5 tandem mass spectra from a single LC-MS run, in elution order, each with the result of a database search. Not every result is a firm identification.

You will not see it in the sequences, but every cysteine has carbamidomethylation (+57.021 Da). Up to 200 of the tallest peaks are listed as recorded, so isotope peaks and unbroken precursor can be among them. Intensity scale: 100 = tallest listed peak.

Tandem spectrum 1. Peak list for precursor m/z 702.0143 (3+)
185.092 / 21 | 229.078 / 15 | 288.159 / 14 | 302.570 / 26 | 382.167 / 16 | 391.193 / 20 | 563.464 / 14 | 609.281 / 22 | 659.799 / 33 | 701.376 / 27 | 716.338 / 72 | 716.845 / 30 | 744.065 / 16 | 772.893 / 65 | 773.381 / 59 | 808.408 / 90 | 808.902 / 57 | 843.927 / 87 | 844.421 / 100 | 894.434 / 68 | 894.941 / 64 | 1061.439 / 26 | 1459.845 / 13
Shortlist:
* GGTTTAAILTRPGGGEGSESRE (good)
Fragment matches: [(391.193, "y3"), (1061.439, "y11"), (609.281, "y12 2+"), (659.799, "y13 2+"), (716.338, "y14 2+"), (772.893, "y15 2+"), (808.408, "y16 2+"), (843.927, "y17 2+"), (894.434, "y18 2+"), (716.845, "y14 2+ 13C"), (844.421, "y17 2+ 13C"), (894.941, "y18 2+ 13C")]

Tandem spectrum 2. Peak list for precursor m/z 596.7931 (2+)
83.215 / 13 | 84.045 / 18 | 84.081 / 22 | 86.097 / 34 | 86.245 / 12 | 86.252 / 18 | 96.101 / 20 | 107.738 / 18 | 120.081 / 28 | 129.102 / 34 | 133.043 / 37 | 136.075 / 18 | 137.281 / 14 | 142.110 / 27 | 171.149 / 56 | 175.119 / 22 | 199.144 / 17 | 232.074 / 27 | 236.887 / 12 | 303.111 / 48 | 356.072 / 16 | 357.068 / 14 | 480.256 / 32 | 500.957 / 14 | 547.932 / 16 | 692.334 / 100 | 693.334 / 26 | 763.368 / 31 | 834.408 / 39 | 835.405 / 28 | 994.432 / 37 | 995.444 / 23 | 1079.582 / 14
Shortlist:
* VVCAAPDFSAR (firm)
Fragment matches: [(175.119, "y1"), (480.256, "y4"), (692.334, "y6"), (763.368, "y7"), (834.408, "y8"), (994.432, "y9"), (199.144, "b2"), (171.149, "a2"), (232.074, "internal CA"), (303.111, "internal CAA"), (120.081, "Imm-F"), (133.043, "Imm-C(cam)"), (693.334, "y6 13C"), (835.405, "y8 13C"), (995.444, "y9 13C")]

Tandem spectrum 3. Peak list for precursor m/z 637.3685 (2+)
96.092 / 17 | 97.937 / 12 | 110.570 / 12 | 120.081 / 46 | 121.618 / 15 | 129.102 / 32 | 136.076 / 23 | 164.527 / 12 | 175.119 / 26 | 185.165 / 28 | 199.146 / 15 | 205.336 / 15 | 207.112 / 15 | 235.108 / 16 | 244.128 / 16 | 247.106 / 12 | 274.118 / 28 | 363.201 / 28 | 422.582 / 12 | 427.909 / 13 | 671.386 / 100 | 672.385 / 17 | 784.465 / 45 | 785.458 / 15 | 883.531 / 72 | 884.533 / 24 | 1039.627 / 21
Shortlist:
* FSGVVLPGQTLR (good)
Fragment matches: [(175.119, "y1"), (671.386, "y6"), (784.465, "y7"), (883.531, "y8"), (1039.627, "y10"), (235.108, "b2"), (274.118, "b3-H2O"), (207.112, "a2"), (199.146, "internal VV"), (244.128, "internal SGV"), (120.081, "Imm-F"), (672.385, "y6 13C"), (884.533, "y8 13C")]

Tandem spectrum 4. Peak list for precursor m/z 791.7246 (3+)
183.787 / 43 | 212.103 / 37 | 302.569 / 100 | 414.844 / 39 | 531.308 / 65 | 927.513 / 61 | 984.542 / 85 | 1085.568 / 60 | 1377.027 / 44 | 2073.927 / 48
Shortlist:
* ETNAGDPNLGTAFTGPLWWVAR (tentative)
Fragment matches: [(531.308, "y4"), (927.513, "y7"), (984.542, "y8"), (1085.568, "y9"), (212.103, "internal PN")]

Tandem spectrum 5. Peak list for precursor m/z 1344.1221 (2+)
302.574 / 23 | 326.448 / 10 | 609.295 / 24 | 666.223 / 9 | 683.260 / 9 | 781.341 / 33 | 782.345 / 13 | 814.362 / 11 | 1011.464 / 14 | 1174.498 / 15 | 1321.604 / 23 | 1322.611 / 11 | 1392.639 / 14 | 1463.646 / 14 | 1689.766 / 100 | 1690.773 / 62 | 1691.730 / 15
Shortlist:
* AIINGEGDDLPEAAFYMVGDFESAR (good)
Fragment matches: [(609.295, "y5"), (781.341, "y7"), (1011.464, "y9"), (1174.498, "y10"), (1321.604, "y11"), (1392.639, "y12"), (1463.646, "y13"), (1689.766, "y15"), (782.345, "y7 13C"), (1322.611, "y11 13C"), (1690.773, "y15 13C")]

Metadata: organism=Aspergillus brasiliensis CBS 101740. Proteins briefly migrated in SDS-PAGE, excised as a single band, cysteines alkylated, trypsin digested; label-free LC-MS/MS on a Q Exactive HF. Experimental condition: strain: CBS 101740; material: conidia; treatment: pulsed light; dose: 1.24 J/cm2. The protease here was trypsin. The peptides were measured on Q Exactive HF.